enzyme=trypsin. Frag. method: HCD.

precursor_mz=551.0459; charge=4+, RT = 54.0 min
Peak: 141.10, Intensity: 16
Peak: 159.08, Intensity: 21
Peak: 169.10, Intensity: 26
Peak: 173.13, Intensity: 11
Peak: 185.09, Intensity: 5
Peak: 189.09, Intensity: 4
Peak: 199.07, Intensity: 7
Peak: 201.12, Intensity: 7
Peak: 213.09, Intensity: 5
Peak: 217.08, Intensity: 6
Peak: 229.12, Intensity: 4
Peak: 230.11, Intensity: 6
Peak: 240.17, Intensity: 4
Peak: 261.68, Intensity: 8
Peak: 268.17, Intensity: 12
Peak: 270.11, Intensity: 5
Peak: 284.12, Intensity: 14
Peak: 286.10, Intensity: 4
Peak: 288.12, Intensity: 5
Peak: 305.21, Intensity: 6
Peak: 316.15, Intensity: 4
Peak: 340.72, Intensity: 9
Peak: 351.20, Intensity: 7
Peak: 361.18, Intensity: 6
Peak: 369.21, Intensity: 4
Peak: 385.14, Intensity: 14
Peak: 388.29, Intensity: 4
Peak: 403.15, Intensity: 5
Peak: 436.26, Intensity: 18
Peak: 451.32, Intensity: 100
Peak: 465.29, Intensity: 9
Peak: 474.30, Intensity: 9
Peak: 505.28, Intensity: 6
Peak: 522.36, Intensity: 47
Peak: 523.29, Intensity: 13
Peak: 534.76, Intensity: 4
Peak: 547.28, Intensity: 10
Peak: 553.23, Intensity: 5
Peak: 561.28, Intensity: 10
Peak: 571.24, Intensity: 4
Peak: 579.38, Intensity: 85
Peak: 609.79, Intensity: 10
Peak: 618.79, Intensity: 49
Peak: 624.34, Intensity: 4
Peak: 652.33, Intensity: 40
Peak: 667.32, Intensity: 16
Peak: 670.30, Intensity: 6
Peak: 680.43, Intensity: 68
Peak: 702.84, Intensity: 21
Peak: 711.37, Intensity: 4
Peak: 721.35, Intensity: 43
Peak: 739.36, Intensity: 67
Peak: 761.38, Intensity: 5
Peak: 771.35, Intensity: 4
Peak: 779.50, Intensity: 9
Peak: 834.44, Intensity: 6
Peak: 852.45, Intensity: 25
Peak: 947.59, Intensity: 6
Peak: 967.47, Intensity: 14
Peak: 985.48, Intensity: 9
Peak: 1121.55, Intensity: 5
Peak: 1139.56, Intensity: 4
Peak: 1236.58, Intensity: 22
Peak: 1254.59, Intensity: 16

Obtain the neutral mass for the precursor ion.
M = (m/z − 1.00728) × 4 = 2200.154 Da.

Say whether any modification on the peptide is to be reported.
Yes, the peptide has a TMTpro tag on the N-terminus and a TMTpro tag on K16.

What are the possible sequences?
#1 [TMTpro]-MSESLDTADPAVTGAK[TMTpro] - secure

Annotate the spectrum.
* 141.10 = int(PA-CO)
* 159.08 = int(TG)
* 169.10 = int(PA)
* 173.13 = int(SL-CO)
* 185.09 = int(DP-CO)
* 189.09 = int(SE-CO)
* 199.07 = int(SE-H2O)
* 201.12 = int(SL)
* 213.09 = int(DP)
* 217.08 = int(SE)
* 229.12 = int(LD)
* 230.11 = int(TGA)
* 261.68 = y2²⁺
* 268.17 = int(PAV)
* 270.11 = int(DTA-H2O)
* 284.12 = int(ADP)
* 288.12 = int(DTA)
* 305.21 = whole tag
* 316.15 = int(SLD)
* 340.72 = y4²⁺
* 369.21 = int(PAVT)
* 403.15 = int(DTAD)
* 436.26 = b1
* 451.32 = y1
* 465.29 = y7-H2O²⁺
* 474.30 = y7²⁺
* 505.28 = b2-H2O
* 522.36 = y2
* 523.29 = b2
* 579.38 = y3
* 624.34 = a3
* 652.33 = b3
* 680.43 = y4
* 711.37 = a4
* 721.35 = b4-H2O
* 739.36 = b4
* 779.50 = y5
* 834.44 = b5-H2O
* 852.45 = b5
* 947.59 = y7
* 967.47 = b6
* 1121.55 = b8-H2O
* 1139.56 = b8
* 1236.58 = b9-H2O
* 1254.59 = b9

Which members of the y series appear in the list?
y1, y2, y3, y4, y5 and y7.